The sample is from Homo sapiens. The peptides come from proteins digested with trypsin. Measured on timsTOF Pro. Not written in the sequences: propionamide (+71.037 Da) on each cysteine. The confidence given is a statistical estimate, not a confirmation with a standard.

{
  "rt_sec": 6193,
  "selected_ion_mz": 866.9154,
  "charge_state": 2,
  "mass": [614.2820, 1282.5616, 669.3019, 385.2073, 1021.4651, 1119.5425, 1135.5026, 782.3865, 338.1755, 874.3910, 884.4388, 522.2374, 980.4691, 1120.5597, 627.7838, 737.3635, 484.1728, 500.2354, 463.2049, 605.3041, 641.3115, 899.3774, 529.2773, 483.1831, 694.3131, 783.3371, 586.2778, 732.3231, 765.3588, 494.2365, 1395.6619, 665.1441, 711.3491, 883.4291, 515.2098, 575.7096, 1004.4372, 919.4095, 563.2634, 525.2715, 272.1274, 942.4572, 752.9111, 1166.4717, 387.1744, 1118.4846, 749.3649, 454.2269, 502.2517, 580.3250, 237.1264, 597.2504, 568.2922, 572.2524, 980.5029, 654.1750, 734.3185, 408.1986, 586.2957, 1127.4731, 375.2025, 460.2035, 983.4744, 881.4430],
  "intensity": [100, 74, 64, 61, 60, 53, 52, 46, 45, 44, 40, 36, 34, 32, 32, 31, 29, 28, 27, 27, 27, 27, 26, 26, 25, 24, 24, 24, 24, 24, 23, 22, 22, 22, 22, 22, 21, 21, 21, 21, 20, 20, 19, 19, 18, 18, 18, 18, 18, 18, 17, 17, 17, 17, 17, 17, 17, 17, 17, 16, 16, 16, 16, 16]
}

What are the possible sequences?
{"GVDIDNPYFNFITAF": "almost certain, 99%"}

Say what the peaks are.
237.1264	y2+ +AF
338.1755	y3+ +T
1119.5425	y9+
272.1274	b3+ +GVD
385.2073	b4+ +I
500.2354	b5+ +D
614.2820	b6+ +N
874.3910	b8+ +PY
1021.4651	b9+ +F
1135.5026	b10+ +N
1282.5616	b11+ +F
1395.6619	b12+ +I
597.2504	b6-NH3+
694.3131	b7-NH3+
1004.4372	b9-NH3+
1118.4846	b10-NH3+
375.2025	int NFI
522.2374	int NPYF
572.2524	int YFNF
669.3019	int PYFNF
782.3865	int PYFNFI

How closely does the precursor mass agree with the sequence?
Against the calculated m/z of 866.9145, the error is +1.0 ppm.

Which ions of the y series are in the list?
y2, y3 and y9.